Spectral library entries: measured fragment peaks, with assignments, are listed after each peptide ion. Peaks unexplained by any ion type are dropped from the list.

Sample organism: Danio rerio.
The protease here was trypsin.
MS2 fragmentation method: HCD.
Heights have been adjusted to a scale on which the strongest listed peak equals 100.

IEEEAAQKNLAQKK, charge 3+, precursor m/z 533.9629
```text
'200.104','7' "int(AQ)"
'215.140','79' "a_2"
'231.098','41' "int(EE-CO)"
'241.083','16' "int(EE-H2O)"
'243.135','51' "b_2"
'259.094','23' "int(EE)"
'275.209','27' "y_2"
'312.119','12' "int(EEA-H2O)"
'330.132','10' "int(EEA)"
'403.268','7' "y_3"
'474.305','17' "y_4"
'514.816','20' "y_9^2"
'550.335','40' "y_10^2"
'587.392','11' "y_5"
'605.852','9' "y_11-H2O^2"
'614.856','20' "y_11^2"
'670.372','33' "y_12-H2O^2"
'679.377','93' "y_12^2"
'701.433','25' "y_6"
'734.894','32' "y_13-H2O^2"
'743.899','100' "y_13^2"
'829.528','26' "y_7"
'940.565','8' "y_8-NH3"
'957.586','15' "y_8"
'1028.622','19' "y_9"
'1099.661','13' "y_10"
```
Reliability: secure, 99%